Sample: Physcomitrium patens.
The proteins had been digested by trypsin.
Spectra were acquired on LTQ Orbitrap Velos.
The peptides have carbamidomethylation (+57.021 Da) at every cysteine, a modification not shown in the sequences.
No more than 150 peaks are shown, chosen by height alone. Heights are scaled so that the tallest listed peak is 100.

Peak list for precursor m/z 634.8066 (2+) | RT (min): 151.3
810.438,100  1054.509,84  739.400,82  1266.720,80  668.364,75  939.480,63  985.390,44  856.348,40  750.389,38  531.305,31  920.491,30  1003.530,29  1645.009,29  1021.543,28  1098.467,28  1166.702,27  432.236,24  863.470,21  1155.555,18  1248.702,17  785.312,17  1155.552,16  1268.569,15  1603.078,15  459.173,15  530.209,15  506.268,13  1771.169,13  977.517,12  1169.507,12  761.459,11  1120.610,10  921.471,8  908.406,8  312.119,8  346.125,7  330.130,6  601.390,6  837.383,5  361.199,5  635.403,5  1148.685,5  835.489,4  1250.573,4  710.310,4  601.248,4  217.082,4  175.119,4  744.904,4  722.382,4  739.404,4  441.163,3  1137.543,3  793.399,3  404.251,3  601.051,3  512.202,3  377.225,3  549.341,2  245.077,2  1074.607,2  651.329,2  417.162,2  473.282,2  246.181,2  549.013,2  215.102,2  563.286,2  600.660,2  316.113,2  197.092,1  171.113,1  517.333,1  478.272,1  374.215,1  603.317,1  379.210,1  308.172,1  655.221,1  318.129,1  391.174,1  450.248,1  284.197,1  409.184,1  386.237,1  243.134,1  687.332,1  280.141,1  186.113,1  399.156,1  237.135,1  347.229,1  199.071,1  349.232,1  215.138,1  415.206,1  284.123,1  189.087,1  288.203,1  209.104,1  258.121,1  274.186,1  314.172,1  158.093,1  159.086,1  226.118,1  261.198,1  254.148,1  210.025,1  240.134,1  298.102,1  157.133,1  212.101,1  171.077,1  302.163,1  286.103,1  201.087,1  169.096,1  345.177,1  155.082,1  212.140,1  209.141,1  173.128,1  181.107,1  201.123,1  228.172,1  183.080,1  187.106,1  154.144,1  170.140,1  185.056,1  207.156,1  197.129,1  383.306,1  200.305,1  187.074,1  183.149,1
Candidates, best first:
1. [Acetyl]-ATDEAAHVAWR	99%
Molecular formula: C55H81N17O18
Backbone bonds with an ion: 10 of 10
Source protein: N-acetyltransferase domain-containing protein (LOC112276453, A9RQM6)
Location: 2-12
Neutral mass: 1267.599 Da
Fragment matches:
158.093: y1-17
171.113: int VA
175.119: y1
181.107: int AH-28
187.106: a2
189.087: int TD-28
197.092: b2-18
199.071: int TD-18
201.087: int EA
209.104: int AH
209.141: int HV-28
215.102: b2
217.082: int TD
237.135: int HV
245.077: int DE
280.141: int AAH
298.102: int DEA-18
308.172: int AHV
312.119: b3-18
316.113: int DEA
330.130: b3
346.125: int TDE
361.199: y2
379.210: int AAHV
409.184: int EAAH
415.206: y3-17
417.162: int TDEA
432.236: y3
441.163: b4-18
459.173: b4
512.202: b5-18
530.209: b5
531.305: y4
601.248: b6
668.364: y5
722.382: y6-17
739.400: y6
810.438: y7
837.383: b8
908.406: b9
921.471: y8-18
939.480: y8
1054.509: y9
1137.543: y10-18
1155.555: y10